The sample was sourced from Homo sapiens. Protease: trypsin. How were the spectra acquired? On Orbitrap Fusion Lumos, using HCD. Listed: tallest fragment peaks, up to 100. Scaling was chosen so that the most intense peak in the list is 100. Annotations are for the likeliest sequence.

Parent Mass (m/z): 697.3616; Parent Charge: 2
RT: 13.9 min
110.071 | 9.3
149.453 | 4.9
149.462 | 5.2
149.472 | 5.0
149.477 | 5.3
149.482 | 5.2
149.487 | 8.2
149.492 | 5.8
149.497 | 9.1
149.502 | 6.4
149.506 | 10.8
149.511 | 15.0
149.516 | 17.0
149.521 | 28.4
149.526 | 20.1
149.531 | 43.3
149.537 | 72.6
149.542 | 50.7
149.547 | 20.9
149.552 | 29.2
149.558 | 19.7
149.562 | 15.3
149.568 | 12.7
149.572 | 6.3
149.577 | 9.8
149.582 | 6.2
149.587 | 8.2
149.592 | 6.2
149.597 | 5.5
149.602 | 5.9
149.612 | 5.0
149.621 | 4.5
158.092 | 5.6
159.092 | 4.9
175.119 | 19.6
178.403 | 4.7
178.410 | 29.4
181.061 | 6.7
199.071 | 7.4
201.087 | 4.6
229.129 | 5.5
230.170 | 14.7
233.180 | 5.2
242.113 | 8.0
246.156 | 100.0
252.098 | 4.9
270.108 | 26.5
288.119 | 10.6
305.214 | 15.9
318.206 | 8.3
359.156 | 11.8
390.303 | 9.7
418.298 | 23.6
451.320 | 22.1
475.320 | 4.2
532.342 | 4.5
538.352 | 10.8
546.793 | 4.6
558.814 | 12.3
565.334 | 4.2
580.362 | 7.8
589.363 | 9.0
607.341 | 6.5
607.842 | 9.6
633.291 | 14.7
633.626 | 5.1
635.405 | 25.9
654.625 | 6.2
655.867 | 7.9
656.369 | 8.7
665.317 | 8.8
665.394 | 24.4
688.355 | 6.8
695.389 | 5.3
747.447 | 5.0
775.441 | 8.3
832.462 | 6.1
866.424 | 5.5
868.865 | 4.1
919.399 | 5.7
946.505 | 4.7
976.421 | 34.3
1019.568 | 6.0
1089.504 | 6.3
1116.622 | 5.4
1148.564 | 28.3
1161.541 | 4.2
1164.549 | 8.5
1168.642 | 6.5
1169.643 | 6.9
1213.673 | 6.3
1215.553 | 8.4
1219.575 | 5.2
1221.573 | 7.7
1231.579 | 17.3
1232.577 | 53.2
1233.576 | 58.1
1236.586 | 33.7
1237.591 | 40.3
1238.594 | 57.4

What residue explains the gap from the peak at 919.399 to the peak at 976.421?
The match is glycine (G): gap 57.022, residue mass 57.021.

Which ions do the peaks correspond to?
y1-NH3+ (158.092); imm W (159.092); y1+ (175.119); y2-NH3+ (229.129); y2+ (246.156); tag ion (305.214); a1+ (390.303); b1+ (418.298); b2+ (475.320); b3+ (532.342); b4+ (589.363); precursor-H2O++ (688.355); a5+ (747.447); b5+ (775.441); b6+ (832.462); y9+ (919.399); b7+ (946.505); y10+ (976.421); b9+ (1148.564)

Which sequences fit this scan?
(tmtpro)-IGGGWGNSDAR
Confidence in the match: 99%

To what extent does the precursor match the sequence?
Calculation gives m/z 697.3608, hence an error of +1.1 ppm.